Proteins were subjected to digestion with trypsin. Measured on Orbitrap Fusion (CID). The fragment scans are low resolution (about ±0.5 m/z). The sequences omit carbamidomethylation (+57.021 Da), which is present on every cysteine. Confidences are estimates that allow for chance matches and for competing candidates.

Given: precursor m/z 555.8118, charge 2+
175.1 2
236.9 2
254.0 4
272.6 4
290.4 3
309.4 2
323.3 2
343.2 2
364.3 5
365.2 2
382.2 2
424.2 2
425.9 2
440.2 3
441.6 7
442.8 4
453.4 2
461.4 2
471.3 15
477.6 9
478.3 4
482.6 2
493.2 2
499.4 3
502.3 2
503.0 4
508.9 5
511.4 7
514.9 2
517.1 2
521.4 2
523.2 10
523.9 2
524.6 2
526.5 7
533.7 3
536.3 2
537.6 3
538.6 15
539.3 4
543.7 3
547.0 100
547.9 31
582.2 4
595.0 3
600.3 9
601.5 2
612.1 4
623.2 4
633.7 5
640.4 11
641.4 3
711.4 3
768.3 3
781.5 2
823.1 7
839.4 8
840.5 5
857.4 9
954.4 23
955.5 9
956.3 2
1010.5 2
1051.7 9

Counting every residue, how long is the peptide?
Residues: 9.

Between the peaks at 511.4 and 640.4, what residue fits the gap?
For a gap of 129.0, the match is glutamate (E), with residue mass 129.0.

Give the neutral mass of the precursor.
With 1.00728 as the proton mass, (m/z − 1.00728) × 2 = 1109.609 Da.

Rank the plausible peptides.
RPKEEQAPR, almost certain

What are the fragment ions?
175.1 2 y1
236.9 2 n/a
254.0 4 n/a
272.6 4 n/a
290.4 3 n/a
309.4 2 n/a
323.3 2 n/a
343.2 2 y3
364.3 5 b3-H2O
365.2 2 n/a
382.2 2 b3
424.2 2 n/a
425.9 2 n/a
440.2 3 n/a
441.6 7 n/a
442.8 4 n/a
453.4 2 n/a
461.4 2 n/a
471.3 15 y4
477.6 9 y8++
478.3 4 n/a
482.6 2 n/a
493.2 2 b4-H2O
499.4 3 n/a
502.3 2 n/a
503.0 4 n/a
508.9 5 n/a
511.4 7 b4
514.9 2 n/a
517.1 2 n/a
521.4 2 n/a
523.2 10 n/a
523.9 2 n/a
524.6 2 n/a
526.5 7 n/a
533.7 3 n/a
536.3 2 n/a
537.6 3 n/a
538.6 15 n/a
539.3 4 n/a
543.7 3 n/a
547.0 100 prec-H2O++
547.9 31 n/a
582.2 4 y5-H2O
595.0 3 n/a
600.3 9 y5
601.5 2 y5 iso1
612.1 4 n/a
623.2 4 n/a
633.7 5 n/a
640.4 11 b5
641.4 3 b5 iso1
711.4 3 y6-H2O
768.3 3 n/a
781.5 2 n/a
823.1 7 n/a
839.4 8 n/a
840.5 5 n/a
857.4 9 y7
954.4 23 y8
955.5 9 y8 iso1
956.3 2 n/a
1010.5 2 n/a
1051.7 9 n/a

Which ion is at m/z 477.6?
The ion y8++ gives the peak at m/z 477.6; it corresponds to the last 8 residues (PKEEQAPR), charge 2+.

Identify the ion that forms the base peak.
m/z 547.0 = prec-H2O++; the whole peptide after loss of water.

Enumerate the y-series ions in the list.
y1, y3, y4, y5, y7 and y8.

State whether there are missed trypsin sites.
The count is 1, after K3.